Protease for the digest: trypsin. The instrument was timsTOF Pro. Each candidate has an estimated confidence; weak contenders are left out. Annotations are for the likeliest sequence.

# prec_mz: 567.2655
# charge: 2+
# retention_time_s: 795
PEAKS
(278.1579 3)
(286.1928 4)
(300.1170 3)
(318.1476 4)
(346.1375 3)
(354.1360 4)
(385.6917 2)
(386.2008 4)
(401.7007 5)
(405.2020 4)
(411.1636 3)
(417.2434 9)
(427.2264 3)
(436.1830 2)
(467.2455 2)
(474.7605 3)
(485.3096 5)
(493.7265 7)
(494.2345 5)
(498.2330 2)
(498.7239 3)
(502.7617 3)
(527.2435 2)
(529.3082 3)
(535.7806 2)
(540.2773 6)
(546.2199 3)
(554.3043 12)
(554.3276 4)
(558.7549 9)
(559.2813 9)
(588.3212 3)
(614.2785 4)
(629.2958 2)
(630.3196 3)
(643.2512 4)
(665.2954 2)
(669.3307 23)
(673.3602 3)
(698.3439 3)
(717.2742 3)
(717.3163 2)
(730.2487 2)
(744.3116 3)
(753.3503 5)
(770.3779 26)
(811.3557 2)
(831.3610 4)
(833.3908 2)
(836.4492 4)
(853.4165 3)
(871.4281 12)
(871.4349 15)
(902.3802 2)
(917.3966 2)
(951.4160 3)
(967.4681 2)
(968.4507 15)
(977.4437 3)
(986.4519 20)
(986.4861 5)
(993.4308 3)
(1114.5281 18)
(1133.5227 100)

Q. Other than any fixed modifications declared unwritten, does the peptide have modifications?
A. No modification to report.

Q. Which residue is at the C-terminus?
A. R, arginine.

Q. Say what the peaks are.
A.
* 417.2434 = y3+ +IER
* 554.3043 = y4+ +H
* 669.3307 = y5+ +D
* 770.3779 = y6+ +T
* 385.6917 = y6++
* 871.4281 = y7+ +T
* 986.4519 = y8+ +D
* 493.7265 = y8++
* 717.2742 = b6+
* 753.3503 = y6-NH3+
* 853.4165 = y7-H2O+
* 968.4507 = y8-H2O+
* 346.1375 = b3-H2O+
* 558.7549 = parent-NH3++
* 1133.5227 = parent+

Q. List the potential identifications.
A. FDTTDHIER
Confidence in the match: very strong